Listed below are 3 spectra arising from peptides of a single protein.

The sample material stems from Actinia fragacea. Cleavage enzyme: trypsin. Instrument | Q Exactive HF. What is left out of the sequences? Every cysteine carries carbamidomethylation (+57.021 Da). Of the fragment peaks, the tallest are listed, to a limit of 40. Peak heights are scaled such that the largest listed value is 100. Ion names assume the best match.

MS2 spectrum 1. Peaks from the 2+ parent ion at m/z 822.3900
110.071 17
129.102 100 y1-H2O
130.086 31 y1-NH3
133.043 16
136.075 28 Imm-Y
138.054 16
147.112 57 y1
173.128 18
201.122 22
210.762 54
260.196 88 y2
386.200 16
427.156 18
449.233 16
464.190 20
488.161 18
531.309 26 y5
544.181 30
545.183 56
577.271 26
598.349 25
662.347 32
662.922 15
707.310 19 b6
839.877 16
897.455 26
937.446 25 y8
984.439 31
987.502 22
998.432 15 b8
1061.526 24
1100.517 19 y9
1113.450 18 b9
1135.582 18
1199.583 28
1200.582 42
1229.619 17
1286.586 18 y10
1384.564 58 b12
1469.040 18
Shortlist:
  KGGDWYYQDGVDIK (confidence 0.99)

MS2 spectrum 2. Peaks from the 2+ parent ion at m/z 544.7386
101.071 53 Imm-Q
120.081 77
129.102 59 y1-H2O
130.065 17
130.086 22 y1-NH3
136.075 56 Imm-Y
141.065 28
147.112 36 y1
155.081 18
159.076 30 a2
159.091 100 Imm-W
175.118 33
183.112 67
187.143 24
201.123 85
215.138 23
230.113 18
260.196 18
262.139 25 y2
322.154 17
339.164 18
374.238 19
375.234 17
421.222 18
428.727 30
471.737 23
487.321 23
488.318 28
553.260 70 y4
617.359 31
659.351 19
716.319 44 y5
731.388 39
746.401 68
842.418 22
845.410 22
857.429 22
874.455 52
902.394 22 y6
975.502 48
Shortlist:
  ADWYYQDK (confidence 0.99)

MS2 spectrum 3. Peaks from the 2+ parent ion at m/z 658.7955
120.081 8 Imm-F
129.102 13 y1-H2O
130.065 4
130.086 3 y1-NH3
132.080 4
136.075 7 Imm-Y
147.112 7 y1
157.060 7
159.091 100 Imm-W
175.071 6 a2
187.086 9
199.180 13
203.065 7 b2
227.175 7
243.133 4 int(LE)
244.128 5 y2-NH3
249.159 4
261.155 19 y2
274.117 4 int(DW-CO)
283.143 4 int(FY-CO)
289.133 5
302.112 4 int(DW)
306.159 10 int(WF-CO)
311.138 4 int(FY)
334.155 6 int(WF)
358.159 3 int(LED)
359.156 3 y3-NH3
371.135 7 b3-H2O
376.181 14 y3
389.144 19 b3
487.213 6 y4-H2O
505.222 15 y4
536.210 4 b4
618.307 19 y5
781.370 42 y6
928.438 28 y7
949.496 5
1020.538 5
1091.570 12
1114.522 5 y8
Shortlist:
  SDWFYLEDNK (confidence 0.99)

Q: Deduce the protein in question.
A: Uncharacterized protein LOC116288480 isoform X1 (LOC116288480, A0A6P8H6L8, Actinia tenebrosa).

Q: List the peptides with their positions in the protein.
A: ADWYYQDK (88-95), KGGDWYYQDGVDIK (208-221), SDWFYLEDNK (283-292).

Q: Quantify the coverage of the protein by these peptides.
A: covered=32; length=366 residues; coverage=9%